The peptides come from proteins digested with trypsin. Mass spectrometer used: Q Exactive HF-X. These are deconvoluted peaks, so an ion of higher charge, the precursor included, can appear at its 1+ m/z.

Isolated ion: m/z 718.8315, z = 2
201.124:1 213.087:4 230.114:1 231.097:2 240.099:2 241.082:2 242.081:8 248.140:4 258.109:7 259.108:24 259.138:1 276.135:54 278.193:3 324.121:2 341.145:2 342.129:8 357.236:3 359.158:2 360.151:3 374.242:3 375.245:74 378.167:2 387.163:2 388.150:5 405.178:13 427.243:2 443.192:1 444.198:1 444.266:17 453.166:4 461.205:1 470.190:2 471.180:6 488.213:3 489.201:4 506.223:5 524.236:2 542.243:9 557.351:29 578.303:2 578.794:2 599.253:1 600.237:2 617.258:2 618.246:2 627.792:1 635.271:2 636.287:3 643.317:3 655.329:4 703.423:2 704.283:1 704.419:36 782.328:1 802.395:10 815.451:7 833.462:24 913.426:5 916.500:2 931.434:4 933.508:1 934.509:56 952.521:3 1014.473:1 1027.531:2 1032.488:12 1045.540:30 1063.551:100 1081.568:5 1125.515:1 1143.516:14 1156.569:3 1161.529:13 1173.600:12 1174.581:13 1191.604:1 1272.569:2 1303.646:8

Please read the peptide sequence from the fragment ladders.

The neutral mass of the precursor (m/z 718.8315, 2+) is 1435.648 Da.

y series, C-terminal residue first, counted from water plus a proton (19.018):
y(n) 278.193: +259.175 = a stretch that the mass alone does not identify
y(n) 375.245: +97.052 = P
y(n) 542.243: +166.998 = S(+79.97)
y(n) 655.329: +113.086 = L/I
y(n) 802.395: +147.066 = F
y(n) 931.434: +129.039 = E
y(n) 1032.488: +101.054 = T
y(n) 1161.529: +129.041 = E
Subtracting the last y ion from MH+: 275.13 = a gap (could be F + Q, or K + M(+15.99), in either order)

For the b series, read from the N-terminus and start from a proton (1.007):
b2 276.135: +275.128 = a gap (could be F + Q, or K + M(+15.99), in either order)
b3 405.178: +129.043 = E
b4 506.223: +101.045 = T
b5 635.271: +129.048 = E
b6 782.328: +147.057 = F

Sequence with mass gaps: (275.128 Da)ETEFLS[Phospho]P(259.175 Da). Leu and Ile weigh the same, so both are written L.

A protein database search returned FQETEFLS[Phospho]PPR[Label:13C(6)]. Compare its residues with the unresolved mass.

The gap of 275.128 is FQ, calculated 275.127.
The gap of 259.175 is PR[Label:13C(6)], calculated 259.174.
Whole peptide: calculated 1435.648 Da, measured 1435.648.

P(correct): 99%
Annotation: 213.09 (int(ET-H2O)); 230.11 (int(QE-CO)); 231.10 (int(ET)); 240.10 (int(QE-H2O)); 248.14 (a2); 258.11 (int(QE)); 259.11 (b2-NH3); 276.14 (b2); 278.19 (y2); 341.15 (int(QET-H2O)); 357.24 (y3-H2O); 359.16 (int(QET)); 375.25 (y3); 378.17 (int(TEF)); 387.16 (b3-H2O); 388.15 (b3-NH3); 405.18 (b3); 444.27 (y4-H3PO4); 488.21 (b4-H2O); 489.20 (b4-NH3); 506.22 (b4); 524.24 (y4-H2O); 542.24 (y4); 557.35 (y5-H3PO4); 617.26 (b5-H2O); 618.25 (b5-NH3); 635.27 (b5); 636.29 (y10-H2O^2); 655.33 (y5); 704.42 (y6-H3PO4); 782.33 (b6); 802.40 (y6); 833.46 (y7-H3PO4); 913.43 (y7-H2O); 931.43 (y7); 934.51 (y8-H3PO4); 1014.47 (y8-H2O); 1032.49 (y8); 1063.55 (y9-H3PO4); 1143.52 (y9-H2O); 1161.53 (y9); 1191.60 (y10-H3PO4); 1272.57 (y10-NH3)